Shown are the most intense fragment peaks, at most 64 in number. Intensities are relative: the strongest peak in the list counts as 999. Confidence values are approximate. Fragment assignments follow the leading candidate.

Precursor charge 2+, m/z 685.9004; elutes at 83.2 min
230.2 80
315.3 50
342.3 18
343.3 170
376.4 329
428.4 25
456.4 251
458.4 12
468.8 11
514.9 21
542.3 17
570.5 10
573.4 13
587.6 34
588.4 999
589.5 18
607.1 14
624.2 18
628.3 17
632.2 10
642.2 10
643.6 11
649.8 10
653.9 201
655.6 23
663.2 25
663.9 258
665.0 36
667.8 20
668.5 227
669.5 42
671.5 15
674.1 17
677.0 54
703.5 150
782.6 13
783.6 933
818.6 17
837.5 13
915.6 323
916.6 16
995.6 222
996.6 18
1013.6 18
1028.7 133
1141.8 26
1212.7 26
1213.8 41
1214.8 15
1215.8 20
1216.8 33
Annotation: {"y1": 376.4, "y3": 588.4, "y4": 703.5, "y6": 915.6, "y7": 1028.7, "y7^2": 514.9, "b1": 343.3, "b2": 456.4, "b4": 668.5, "b5": 783.6, "b7": 995.6, "a1": 315.3, "a2": 428.4, "prec-H2O^2": 677.0, "y3+i": 589.5, "b4+i": 669.5, "y6+i": 916.6, "b7+i": 996.6}
Rank 1: [TMT6plex]-ILPDDPDK[TMT6plex] (prob. 0.99)
Modified residues: a TMT 6/10/11-plex tag on the N-terminus and a TMT 6/10/11-plex tag on K8 | Theoretical neutral mass: 1369.7859 Da | Precursor error: +0.3 ppm | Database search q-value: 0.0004 | Precursor neutral mass: 1369.786 Da

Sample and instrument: The sample under study is from Homo sapiens. Recorded for this sample: run type: fraction series; strain: Jurkat; material: cells; health: T-cell acute lymphoblastic leukemia cell line; time: 4 hours; tmt channels: vehicle (DMSO) x3, ALV1 1 µM, ALV2 1 µM; fraction: 19. The peptides come from proteins digested with trypsin. Precursors were fragmented using CID; instrument: Orbitrap Fusion Lumos. Fragment tolerance: 0.5 m/z.